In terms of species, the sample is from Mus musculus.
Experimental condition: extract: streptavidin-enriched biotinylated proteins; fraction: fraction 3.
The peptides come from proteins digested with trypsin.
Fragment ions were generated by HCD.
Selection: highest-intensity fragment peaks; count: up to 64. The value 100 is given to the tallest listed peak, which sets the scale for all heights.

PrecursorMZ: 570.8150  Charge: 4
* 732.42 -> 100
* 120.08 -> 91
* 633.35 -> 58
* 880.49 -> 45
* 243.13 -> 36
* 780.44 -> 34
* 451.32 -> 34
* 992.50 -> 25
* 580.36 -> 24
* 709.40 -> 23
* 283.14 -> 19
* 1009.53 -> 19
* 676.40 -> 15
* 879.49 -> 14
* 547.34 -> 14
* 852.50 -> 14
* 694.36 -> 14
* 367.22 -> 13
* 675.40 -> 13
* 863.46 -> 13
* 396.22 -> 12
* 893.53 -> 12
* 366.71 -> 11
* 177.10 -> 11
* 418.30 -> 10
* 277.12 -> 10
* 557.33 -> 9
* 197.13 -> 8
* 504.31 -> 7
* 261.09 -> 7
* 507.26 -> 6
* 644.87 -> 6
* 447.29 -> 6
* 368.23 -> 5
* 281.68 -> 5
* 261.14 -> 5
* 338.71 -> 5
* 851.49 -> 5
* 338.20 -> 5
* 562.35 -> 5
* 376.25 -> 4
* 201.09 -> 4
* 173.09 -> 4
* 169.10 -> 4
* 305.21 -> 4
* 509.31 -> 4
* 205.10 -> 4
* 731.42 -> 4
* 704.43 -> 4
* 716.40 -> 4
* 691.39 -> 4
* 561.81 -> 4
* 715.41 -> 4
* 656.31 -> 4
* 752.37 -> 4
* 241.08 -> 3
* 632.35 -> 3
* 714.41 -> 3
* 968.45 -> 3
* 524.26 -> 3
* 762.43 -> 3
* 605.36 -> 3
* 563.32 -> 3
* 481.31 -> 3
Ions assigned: y1 +K[TMTpro] 451.32, y2 +E 580.36, y3 +E 709.40, y4 +A 780.44, y5 +L 893.53, y9(2+) 644.87, b1 +[TMTpro]-A 376.25, b2 +A 447.29, b3 +G 504.31, b4 +E 633.35, b5 +V 732.42, b6 +M 863.46, b7 +E 992.50, y2-18 562.35, y2-18(2+) 281.68, y3-18 691.39, y4-18 762.43, b5-18 714.41, a4 605.36, a5 704.43, int. PA 169.10, int. AE-28 173.09, int. AE 201.09, int. ME 261.09, int. PAN 283.14, int. PANL 396.22, int. PANLL 509.31, whole tag 305.21
Peptide call: [TMTpro]-AAGEVMEPANLLAEEK[TMTpro], 0.99
Chemical formula: C87[13C]14H168N20[15N]4O32S; Calculated monoisotopic mass: 2279.2328 Da; Error: -0.8 ppm; Explained intensity: 50%; Bonds covered: 12 of 15; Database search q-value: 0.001; Source protein: V-type proton ATPase subunit D (Atp6v1d, P57746); Location: 225-240; Protein's organism: Mus musculus; Stretches of unproven order: P8-L11